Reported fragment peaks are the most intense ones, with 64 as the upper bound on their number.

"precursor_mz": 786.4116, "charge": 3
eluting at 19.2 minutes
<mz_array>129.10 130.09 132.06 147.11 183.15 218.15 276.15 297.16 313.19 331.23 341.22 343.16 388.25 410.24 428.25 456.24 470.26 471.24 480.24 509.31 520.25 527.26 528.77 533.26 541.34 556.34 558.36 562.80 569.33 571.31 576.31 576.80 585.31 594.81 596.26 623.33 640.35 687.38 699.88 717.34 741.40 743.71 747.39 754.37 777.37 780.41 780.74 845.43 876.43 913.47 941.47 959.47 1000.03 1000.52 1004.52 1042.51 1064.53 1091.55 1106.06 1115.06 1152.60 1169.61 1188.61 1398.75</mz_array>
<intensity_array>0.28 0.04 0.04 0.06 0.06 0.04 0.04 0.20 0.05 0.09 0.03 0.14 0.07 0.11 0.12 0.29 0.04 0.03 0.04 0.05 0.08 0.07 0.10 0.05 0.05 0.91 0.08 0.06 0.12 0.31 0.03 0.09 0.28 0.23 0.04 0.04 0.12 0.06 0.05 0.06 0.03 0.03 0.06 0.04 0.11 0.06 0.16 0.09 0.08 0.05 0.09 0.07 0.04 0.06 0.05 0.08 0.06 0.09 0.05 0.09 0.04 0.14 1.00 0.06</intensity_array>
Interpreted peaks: nothing assigned
Peptide candidates: not identified
Neutral mass: 2356.213 Da

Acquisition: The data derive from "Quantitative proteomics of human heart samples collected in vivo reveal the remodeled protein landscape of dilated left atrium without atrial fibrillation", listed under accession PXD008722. Species of origin: Homo sapiens. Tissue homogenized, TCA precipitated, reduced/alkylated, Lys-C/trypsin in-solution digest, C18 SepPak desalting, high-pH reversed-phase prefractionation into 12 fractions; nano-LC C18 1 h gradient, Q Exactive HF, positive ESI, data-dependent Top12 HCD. Experimental condition: material: right atrium biopsy; clinical group: mitral valve regurgitation; fraction: 2. Protease: trypsin. Ions fragmented via HCD.